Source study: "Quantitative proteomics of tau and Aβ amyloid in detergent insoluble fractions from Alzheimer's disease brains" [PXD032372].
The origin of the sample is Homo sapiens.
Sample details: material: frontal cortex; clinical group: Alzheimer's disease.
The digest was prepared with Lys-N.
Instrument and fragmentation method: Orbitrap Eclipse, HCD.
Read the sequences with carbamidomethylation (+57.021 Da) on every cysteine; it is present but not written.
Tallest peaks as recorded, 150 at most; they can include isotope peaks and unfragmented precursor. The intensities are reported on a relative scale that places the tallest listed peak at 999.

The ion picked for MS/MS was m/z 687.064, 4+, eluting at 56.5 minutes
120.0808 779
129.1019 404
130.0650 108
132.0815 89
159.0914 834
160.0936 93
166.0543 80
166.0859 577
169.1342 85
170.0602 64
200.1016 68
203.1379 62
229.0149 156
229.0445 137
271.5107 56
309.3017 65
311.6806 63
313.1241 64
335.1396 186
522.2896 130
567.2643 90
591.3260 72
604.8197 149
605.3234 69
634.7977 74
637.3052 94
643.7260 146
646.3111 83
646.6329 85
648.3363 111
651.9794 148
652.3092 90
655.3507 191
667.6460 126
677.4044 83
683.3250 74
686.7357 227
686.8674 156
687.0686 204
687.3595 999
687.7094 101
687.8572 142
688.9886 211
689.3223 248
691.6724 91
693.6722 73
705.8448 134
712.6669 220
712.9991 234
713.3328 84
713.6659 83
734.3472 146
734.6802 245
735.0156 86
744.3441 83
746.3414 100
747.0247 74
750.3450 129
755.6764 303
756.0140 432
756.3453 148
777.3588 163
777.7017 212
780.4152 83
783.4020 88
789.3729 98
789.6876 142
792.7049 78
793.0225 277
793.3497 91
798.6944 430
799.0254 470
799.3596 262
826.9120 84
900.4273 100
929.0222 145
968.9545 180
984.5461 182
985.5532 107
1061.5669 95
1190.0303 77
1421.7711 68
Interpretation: KEIRSQLESHSDQNM(ox)HQAEEWF (99%)
Mods: oxidation on M15; Theoretical neutral mass: 2744.2249 Da; Cleavages seen: 12 of 21; Protein: Neurofilament medium polypeptide (NEFM, P07197); Protein positions: 271-292; Species: Homo sapiens; Neutral mass: 2744.227 Da
Fragment assignments: 120.0808 [imm. F], 159.0914 [imm. W], 160.0936 [imm. W iso1], 166.0859 [y1], 200.1016 [int. QA], 604.8197 [b10(2+)], 605.3234 [b10(2+) iso1], 646.3111 [b16(3+)], 648.3363 [b11(2+)], 688.9886 [b17(3+)], 689.3223 [b17(3+) iso1], 705.8448 [b12(2+)], 712.6669 [b18(3+)], 712.9991 [b18(3+) iso1], 713.3328 [b18(3+) iso2], 713.6659 [b18(3+) iso3], 755.6764 [b19(3+)], 756.0140 [b19(3+) iso1], 756.3453 [b19(3+) iso2], 798.6944 [b20(3+)], 799.0254 [b20(3+) iso1], 799.3596 [b20(3+) iso2], 826.9120 [b14(2+)], 900.4273 [b15(2+)], 968.9545 [b16(2+)], 984.5461 [b8], 985.5532 [b8 iso1]